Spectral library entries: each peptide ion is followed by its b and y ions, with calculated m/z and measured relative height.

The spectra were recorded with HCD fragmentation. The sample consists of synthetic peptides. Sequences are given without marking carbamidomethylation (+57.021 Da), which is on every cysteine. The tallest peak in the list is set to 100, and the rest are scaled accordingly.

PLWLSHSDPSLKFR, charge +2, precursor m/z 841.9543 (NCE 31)
175.119	6	y1
211.144	22	b2
322.187	4	y2
397.223	36	b3
450.282	4	y3
510.307	13	b4
543.788	7	y9 2+
563.366	1	y4
587.304	12	y10 2+
597.340	9	b5
643.846	10	y11 2+
734.398	7	b6
736.886	33	y12 2+
747.451	100	y6
793.428	9	y13 2+
821.430	4	b7
862.478	9	y7
936.457	24	b8
949.510	23	y8
1086.569	26	y9
1173.601	41	y10
1233.626	1	b11
1286.685	15	y11
1472.765	5	y12

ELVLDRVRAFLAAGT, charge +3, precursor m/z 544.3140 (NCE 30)
120.066	67	y1
177.087	41	y2
243.134	6	b2
600.348	7	b10 2+
645.370	15	y12 2+
656.890	23	b11 2+
692.409	89	b12 2+
694.904	42	y13 2+
727.928	98	b13 2+
751.446	4	y14 2+
756.438	100	b14 2+

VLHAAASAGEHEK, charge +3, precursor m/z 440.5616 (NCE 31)
147.113	7	y1
207.111	5	y3 2+
213.160	7	b2
246.650	2	b5 2+
271.632	1	y4 2+
276.155	12	y2
300.143	25	y5 2+
325.685	2	b7 2+
335.661	21	y6 2+
350.219	30	b3
379.177	14	y7 2+
413.214	39	y3
414.696	7	y8 2+
421.256	18	b4
450.215	4	y9 2+
485.733	8	y10 2+
492.293	28	b5
542.257	13	y4
554.263	39	y11 2+
563.330	26	b6
599.278	100	y5
610.805	3	y12 2+
650.362	19	b7
670.315	47	y6
757.348	35	y7
778.421	2	b9
828.385	16	y8
899.422	23	y9
907.463	2	b10
970.459	18	y10

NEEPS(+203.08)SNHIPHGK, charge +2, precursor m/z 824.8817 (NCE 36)
147.113	16	y1
204.134	18	y2
244.093	68	b2
341.193	18	y3
373.135	23	b3
438.246	100	y4
551.330	11	y5

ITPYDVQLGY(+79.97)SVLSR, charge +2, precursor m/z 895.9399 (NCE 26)
215.139	3	b2
262.151	3	y2
375.235	2	y3
561.336	2	y5
689.350	3	b6
788.874	100	y13 2+
804.365	2	y6
817.409	3	b7
839.398	8	y14 2+
861.387	16	y7
930.493	2	b8
974.471	10	y8
1102.529	4	y9
1201.598	5	y10
1316.625	5	y11
1479.688	1	y12
1576.741	3	y13

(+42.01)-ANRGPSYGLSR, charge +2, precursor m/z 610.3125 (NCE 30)
175.119	69	y1
262.151	8	y2
384.199	44	b3
390.206	10	y7 2+
432.257	21	y4
441.220	14	b4
496.767	9	y9 2+
595.320	20	y5
625.305	16	b6
779.405	44	y7
788.369	17	b7
836.426	100	y8
845.390	39	b8
958.474	31	b9
1045.506	23	b10

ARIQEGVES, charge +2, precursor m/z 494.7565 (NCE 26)
106.050	13	y1
228.146	2	b2
235.092	12	y2
328.180	9	b6 2+
341.230	2	b3
377.714	12	b7 2+
442.235	4	b8 2+
469.288	7	b4
598.331	11	b5
655.352	35	b6
754.421	100	b7
883.463	35	b8

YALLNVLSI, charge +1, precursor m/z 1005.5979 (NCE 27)
219.134	3	y2
235.108	19	b2
332.218	7	y3
348.192	52	b3
461.276	21	b4
545.329	5	y5
575.319	32	b5
658.413	2	y6
674.387	100	b6
771.497	2	y7
787.471	24	b7
874.503	9	b8

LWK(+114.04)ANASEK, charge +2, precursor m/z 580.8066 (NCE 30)
147.113	15	y1
276.155	6	y2
300.171	25	b2
363.187	11	y3
431.225	13	y7 2+
434.225	9	y4
524.265	59	y8 2+
542.309	24	b3
548.267	14	y5
613.346	4	b4
619.305	61	y6
798.426	2	b6
861.442	100	y7
885.458	3	b7
1014.500	2	b8
1047.522	10	y8